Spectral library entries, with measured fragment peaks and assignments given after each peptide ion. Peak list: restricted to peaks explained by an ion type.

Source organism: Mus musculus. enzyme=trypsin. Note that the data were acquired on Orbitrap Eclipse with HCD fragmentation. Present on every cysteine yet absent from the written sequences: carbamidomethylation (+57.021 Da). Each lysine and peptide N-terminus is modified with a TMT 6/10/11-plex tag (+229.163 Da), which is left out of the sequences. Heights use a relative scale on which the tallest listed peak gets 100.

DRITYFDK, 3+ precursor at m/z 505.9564
[120.081,38] [Imm-F] [136.076,55] [Imm-Y] [230.170,100] [tag ion]
[251.153,21] [b2^2+] [345.197,18] [b1] [376.276,71] [y1]
[484.272,35] [b2-17] [491.303,47] [y2] [513.285,6] [b6^2+]
[570.798,31] [b7^2+] [586.337,8] [y7^2+] [597.356,27] [b3-17]
[638.371,45] [y3] [698.403,33] [b4-17] [801.434,15] [y4]
[861.466,10] [b5-17] [902.481,9] [y5] [1140.587,7] [b7]
Probability: 99%

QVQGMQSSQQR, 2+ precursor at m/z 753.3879
[158.093,14] [y1-17] [175.119,35] [y1] [186.087,6] [internal QG]
[198.088,7] [internal QS-18] [216.098,11] [internal QS] [228.134,7] [internal VQ]
[230.170,89] [tag ion] [257.125,5] [internal QQ] [260.107,6] [internal MQ]
[285.156,11] [internal VQG] [286.151,16] [y2-17] [303.178,10] [y2]
[317.128,15] [internal QGM] [330.234,58] [a1] [358.229,100] [b1]
[414.210,6] [y3-17] [429.303,17] [a2] [431.237,7] [y3]
[445.187,5] [internal QGMQ] [457.298,36] [b2] [518.269,9] [y4]
[557.362,8] [a3] [585.357,32] [b3] [605.301,10] [y5]
[625.352,6] [b4-17] [642.378,51] [b4] [733.360,7] [y6]
[744.876,5] [precursor-17^2+] [745.424,16] [a5] [773.419,27] [b5]
[864.400,5] [y7] [873.483,6] [a6] [901.478,16] [b6]
[921.422,22] [y8] [988.510,7] [b7] [1031.470,5] [y9-18]
[1032.455,9] [y9-17] [1049.480,19] [y9] [1148.549,24] [y10]
Probability: 99%

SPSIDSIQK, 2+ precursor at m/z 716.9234
[157.097,3] [internal PS-28] [167.081,3] [internal PS-18] [173.128,3] [internal SI-28]
[185.092,6] [internal PS] [201.123,2] [internal SI] [230.170,100] [tag ion]
[289.207,22] [a1] [317.202,28] [b1] [376.275,22] [y1]
[386.260,2] [a2] [413.203,7] [internal PSID] [473.291,5] [a3]
[486.323,2] [y2-18] [487.307,5] [y2-17] [500.234,3] [internal PSIDS]
[501.286,8] [b3] [504.334,19] [y2] [586.375,6] [a4]
[614.370,4] [b4] [617.417,6] [y3] [704.449,18] [y4]
[707.917,2] [precursor-18^2+] [729.397,24] [b5] [788.434,2] [a6]
[798.418,2] [b6-18] [816.429,12] [b6] [819.476,9] [y5]
[901.517,4] [a7] [911.500,2] [b7-18] [929.512,4] [b7]
[932.559,4] [y6] [1019.591,4] [y7] [1057.570,3] [b8]
[1116.643,13] [y8]
Probability: 99%

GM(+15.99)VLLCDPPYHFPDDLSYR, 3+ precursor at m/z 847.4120
[110.071,96] [Imm-H] [120.081,25] [Imm-F] [136.076,28] [Imm-Y]
[175.119,31] [y1] [230.170,100] [tag ion] [287.191,8] [b1]
[321.156,8] [y2-17] [328.114,17] [internal PDD] [338.182,13] [y2]
[358.176,8] [internal PPY] [370.228,10] [b2-64] [398.182,13] [internal PYH]
[434.227,10] [b2] [469.297,28] [b3-64] [495.234,16] [internal PPYH]
[533.295,23] [b3] [538.298,46] [y4] [582.381,31] [b4-64]
[646.379,23] [b4] [653.325,32] [y5] [695.465,19] [b5-64]
[753.854,12] [y12^2+] [754.355,14] [y12^2+ isotope] [759.463,9] [b5]
[865.404,66] [y7] [970.522,59] [b7-64] [1012.472,32] [y8]
[1034.521,19] [b7] [1149.531,17] [y9] [1409.645,11] [y11]
Probability: 99%

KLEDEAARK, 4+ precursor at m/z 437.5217
[112.087,4] [Imm-R-17] [230.170,100] [tag ion] [294.218,6] [b1^2+]
[337.729,7] [y4^2+] [350.759,3] [b2^2+] [376.275,29] [y1]
[402.251,15] [y5^2+] [415.281,9] [b3^2+] [459.764,5] [y6^2+]
[472.794,41] [b4^2+] [515.349,7] [y2-17] [537.315,17] [b5^2+]
[572.833,4] [b6^2+] [580.827,4] [y8^2+] [586.388,6] [y3-17]
Probability: 99%

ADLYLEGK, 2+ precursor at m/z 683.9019
[136.076,10] [Imm-Y] [201.123,2] [internal DL-28] [229.118,2] [internal DL]
[230.170,85] [tag ion] [249.160,3] [internal LY-28] [273.212,16] [a1]
[277.155,3] [internal LY] [301.207,17] [b1] [376.276,17] [y1]
[392.182,3] [internal DLY] [416.234,100] [b2] [433.297,40] [y2]
[501.323,8] [a3] [529.318,42] [b3] [544.329,3] [y3-18]
[562.340,26] [y3] [664.387,18] [a4] [674.898,2] [precursor-18^2+]
[675.424,22] [y4] [692.382,49] [b4] [777.471,7] [a5]
[805.466,21] [b5] [838.487,20] [y5] [906.513,5] [a6]
[934.508,20] [b6] [951.571,18] [y6] [991.529,5] [b7]
[1066.598,10] [y7]
Probability: 99%